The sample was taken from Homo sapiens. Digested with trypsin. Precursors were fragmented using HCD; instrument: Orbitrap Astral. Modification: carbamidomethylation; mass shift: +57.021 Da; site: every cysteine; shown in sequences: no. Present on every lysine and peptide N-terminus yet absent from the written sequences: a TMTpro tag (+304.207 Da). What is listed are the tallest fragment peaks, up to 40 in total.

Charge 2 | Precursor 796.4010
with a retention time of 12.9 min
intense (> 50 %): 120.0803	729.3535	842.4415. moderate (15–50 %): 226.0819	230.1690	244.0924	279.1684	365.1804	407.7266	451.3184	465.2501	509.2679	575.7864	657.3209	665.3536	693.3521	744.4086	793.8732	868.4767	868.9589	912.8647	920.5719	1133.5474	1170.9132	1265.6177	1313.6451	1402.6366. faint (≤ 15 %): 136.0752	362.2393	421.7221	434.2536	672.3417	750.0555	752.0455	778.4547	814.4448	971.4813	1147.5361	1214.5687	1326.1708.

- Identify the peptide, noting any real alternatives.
  GM[Oxidation]YGIENEVFL [almost certain]

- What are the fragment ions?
  279.1684 -> y(2), 362.2393 -> b(1), 509.2679 -> b(2), 672.3417 -> b(3), 729.3535 -> b(4), 842.4415 -> b(5), 971.4813 -> b(6), 1214.5687 -> b(8), 1313.6451 -> b(9), 665.3536 -> b(4)-CH4SO, 814.4448 -> a(5), 120.0803 -> imm. F, 136.0752 -> imm. Y

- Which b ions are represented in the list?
  b1, b2, b3, b4, b5, b6, b8 and b9.

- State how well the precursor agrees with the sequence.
  The m/z should be 796.4035 in theory, so the error is -3.1 ppm.

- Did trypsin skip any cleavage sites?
  No, none.